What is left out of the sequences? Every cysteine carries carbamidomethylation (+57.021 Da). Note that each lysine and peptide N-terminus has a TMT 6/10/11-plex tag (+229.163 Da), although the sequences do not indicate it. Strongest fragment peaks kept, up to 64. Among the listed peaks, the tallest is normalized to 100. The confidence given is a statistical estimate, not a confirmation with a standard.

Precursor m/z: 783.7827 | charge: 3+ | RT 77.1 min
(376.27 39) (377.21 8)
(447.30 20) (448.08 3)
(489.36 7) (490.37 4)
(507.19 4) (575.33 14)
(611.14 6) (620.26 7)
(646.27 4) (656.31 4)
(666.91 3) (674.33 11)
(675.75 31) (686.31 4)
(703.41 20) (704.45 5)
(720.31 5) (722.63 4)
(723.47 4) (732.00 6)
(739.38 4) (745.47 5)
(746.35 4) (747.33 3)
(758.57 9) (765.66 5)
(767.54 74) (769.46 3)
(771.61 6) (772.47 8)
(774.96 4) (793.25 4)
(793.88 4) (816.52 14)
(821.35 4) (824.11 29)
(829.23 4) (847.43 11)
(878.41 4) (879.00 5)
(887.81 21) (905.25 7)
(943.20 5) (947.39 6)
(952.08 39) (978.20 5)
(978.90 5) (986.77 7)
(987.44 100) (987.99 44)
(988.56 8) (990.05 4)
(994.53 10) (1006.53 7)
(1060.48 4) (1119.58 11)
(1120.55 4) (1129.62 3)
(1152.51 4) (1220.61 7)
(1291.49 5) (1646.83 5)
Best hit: GYIN[Deamidated]SLGALTGGQALQQAK
Estimated probability: 90%
Mods: deamidation on N4
Formula: C98[13C]8H175N25[15N]2O32
Theoretical neutral mass: 2348.3106 Da
Precursor mass error: +6.7 ppm
Explained intensity: 61%
Backbone bonds with an ion: 10 of 18
Species: Escherichia coli
Observed mass: 2348.326 Da
Order not shown by the fragments: G1-L6, G7-A8, G11-Q13
Matched peaks:
376.27 y1+
377.21 y1+ M+1
447.30 y2+
575.33 y3+
703.41 y4+
704.45 y4+ M+1
732.00 b13++
758.57 b14-H2O++
767.54 b14++
816.52 y5+
824.11 b15++
878.41 b6+
879.00 b16-H2O++
887.81 b16++
952.08 b17++
987.44 b18++
1006.53 b8+
1119.58 b9+
1120.55 b9+ M+1
1129.62 y9+
1220.61 b10+
1646.83 b15+

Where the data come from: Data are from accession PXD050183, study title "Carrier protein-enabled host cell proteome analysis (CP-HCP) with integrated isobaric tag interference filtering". Sampled organism(s): Escherichia coli. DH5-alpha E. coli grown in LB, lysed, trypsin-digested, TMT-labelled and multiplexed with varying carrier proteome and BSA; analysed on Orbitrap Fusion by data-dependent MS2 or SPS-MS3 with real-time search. Sample details: strain: DH5-alpha; material: cell lysate digest; medium: LB broth. The digest was prepared with trypsin. Recorded with CID fragmentation (instrument: Orbitrap Fusion). Fragment masses are of low resolution, good to about 0.5 m/z.